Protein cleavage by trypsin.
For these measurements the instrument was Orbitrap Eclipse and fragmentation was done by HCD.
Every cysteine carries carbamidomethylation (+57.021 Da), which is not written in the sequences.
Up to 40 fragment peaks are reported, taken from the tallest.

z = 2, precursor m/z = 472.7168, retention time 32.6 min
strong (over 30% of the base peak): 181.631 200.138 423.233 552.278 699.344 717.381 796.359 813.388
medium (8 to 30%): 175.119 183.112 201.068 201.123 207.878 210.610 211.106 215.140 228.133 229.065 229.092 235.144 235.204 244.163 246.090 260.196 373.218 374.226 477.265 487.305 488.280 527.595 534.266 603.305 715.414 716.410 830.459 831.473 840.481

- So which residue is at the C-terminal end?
  R (arginine).

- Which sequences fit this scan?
  MNFETFR
Assignment confidence: 99%

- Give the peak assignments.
  699.34 -> y5, 813.39 -> y6, 423.23 -> y3, 552.28 -> y4, 796.36 -> y6-NH3, 246.09 -> b2, 229.07 -> b2-NH3, 175.12 -> y1, 534.27 -> y4-H2O

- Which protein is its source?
  Origin recognition complex subunit 4 (ORC4, P54791), residues 326 to 332.